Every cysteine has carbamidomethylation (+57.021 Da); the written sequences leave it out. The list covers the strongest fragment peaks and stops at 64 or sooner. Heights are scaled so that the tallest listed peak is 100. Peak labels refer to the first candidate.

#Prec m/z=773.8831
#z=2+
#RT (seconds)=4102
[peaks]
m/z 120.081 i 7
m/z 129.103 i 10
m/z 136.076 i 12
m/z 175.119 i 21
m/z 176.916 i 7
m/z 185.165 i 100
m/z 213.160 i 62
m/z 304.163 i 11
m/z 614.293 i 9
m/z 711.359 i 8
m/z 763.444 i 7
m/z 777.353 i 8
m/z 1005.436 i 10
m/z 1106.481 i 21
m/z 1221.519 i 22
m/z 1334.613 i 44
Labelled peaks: 175.12 = y_1+, 304.16 = y_2+, 614.29 = y_4+, 777.35 = y_5+, 1005.44 = y_7+, 1106.48 = y_8+, 1221.52 = y_9+, 1334.61 = y_10+, 213.16 = b_2+, 185.17 = a_2+, 120.08 = imm(F), 136.08 = imm(Y)
Best candidate: IVLDTNNYYFER (almost certain, 99%)
Modified residues: none | Formula: C71H103N17O22 | Calculated mass: 1545.7464 Da | Mass error: +3.4 ppm | Bond coverage: 8 of 11 | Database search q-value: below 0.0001 | Measured neutral mass: 1545.752 Da

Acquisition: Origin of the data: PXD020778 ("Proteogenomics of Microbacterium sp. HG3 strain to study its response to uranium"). The sample comes from Microbacterium sp. Recorded for this sample: strain: HG3. Cleavage enzyme: trypsin. Instrument: Q Exactive HF.